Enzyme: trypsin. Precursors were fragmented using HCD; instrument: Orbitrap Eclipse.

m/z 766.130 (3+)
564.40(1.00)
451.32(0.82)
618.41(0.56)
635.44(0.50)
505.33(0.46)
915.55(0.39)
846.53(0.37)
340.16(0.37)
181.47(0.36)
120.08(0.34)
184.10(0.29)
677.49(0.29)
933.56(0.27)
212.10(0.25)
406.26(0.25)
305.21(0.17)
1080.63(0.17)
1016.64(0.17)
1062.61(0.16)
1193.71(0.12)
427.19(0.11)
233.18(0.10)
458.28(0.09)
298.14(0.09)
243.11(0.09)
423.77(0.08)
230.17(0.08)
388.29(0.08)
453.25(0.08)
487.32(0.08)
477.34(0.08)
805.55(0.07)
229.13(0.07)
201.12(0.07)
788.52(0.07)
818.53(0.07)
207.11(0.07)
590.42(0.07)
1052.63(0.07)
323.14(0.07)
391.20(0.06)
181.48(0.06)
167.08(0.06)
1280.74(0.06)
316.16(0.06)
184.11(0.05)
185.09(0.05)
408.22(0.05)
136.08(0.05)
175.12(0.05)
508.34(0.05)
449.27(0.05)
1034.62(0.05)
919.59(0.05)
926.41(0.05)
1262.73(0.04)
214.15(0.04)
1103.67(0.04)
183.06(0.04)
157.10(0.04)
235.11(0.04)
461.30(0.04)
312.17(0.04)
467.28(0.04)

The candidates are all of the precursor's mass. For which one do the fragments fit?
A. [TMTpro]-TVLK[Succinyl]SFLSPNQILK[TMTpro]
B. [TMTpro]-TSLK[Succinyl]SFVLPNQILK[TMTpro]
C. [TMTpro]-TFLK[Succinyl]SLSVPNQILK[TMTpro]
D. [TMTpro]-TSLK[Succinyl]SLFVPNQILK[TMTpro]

A.

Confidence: 90%
Marked peaks: 451.32 = y1 | 564.40 = y2 | 677.49 = y3 | 805.55 = y4 | 919.59 = y5 | 1016.64 = y6 | 1103.67 = y7 | 406.26 = b1 | 505.33 = b2 | 618.41 = b3 | 846.53 = b4 | 423.77 = b4(2+) | 933.56 = b5 | 467.28 = b5(2+) | 1080.63 = b6 | 1193.71 = b7 | 1280.74 = b8 | 788.52 = y4-17 | 487.32 = b2-18 | 915.55 = b5-18 | 458.28 = b5-18(2+) | 1062.61 = b6-18 | 1262.73 = b8-18 | 477.34 = a2 | 590.42 = a3 | 818.53 = a4 | 1052.63 = a6 | 157.10 = int SP-28 | 167.08 = int SP-18 | 184.11 = int PN-28 | 185.09 = int SP | 201.12 = int LS | 207.11 = int SF-28 | 212.10 = int PN | 235.11 = int SF | 243.11 = int NQ | 340.16 = int PNQ | 427.19 = int SPNQ | 453.25 = int PNQI | 120.08 = imm. F | 305.21 = whole tag